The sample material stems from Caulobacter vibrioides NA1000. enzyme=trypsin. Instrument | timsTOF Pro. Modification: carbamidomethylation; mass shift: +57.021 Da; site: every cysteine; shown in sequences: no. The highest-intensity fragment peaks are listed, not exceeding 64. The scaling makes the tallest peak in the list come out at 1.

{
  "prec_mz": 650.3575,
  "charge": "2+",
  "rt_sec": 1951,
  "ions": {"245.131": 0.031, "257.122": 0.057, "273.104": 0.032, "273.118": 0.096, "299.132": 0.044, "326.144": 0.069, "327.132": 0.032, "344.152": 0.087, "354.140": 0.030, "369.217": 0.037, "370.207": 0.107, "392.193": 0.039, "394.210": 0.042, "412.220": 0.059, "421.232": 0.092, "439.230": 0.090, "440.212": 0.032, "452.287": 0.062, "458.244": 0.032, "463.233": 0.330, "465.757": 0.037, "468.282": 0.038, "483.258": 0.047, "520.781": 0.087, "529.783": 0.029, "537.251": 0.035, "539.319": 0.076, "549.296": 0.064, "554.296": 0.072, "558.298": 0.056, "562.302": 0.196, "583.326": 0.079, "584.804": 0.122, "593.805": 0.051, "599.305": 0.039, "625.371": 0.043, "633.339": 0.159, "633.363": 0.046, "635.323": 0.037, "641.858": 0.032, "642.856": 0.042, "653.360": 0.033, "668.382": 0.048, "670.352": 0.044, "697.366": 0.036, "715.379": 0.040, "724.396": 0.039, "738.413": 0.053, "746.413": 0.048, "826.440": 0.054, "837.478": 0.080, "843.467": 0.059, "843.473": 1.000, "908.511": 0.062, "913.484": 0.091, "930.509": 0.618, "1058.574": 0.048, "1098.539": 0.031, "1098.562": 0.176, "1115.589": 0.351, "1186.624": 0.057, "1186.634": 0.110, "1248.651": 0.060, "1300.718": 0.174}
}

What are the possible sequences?
IAGQSPLAVAMNK
Chance of being right: 0.99

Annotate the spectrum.
392.193 → y(3)+
463.233 → y(4)+
562.302 → y(5)+
633.339 → y(6)+
746.413 → y(7)+
843.473 → y(8)+
930.509 → y(9)+
465.757 → y(9)++
1058.574 → y(10)+
529.783 → y(10)++
1115.589 → y(11)+
558.298 → y(11)++
1186.624 → y(12)+
593.805 → y(12)++
370.207 → b(4)+
554.296 → b(6)+
738.413 → b(8)+
837.478 → b(9)+
908.511 → b(10)+
826.440 → y(8)-NH3+
913.484 → y(9)-NH3+
520.781 → y(10)-H2O++
1098.562 → y(11)-NH3+
549.296 → y(11)-H2O++
584.804 → y(12)-H2O++
439.230 → b(5)-H2O+
440.212 → b(5)-NH3+
257.122 → internal AGQ
273.118 → internal GQS
452.287 → internal PLAVA
583.326 → internal PLAVAM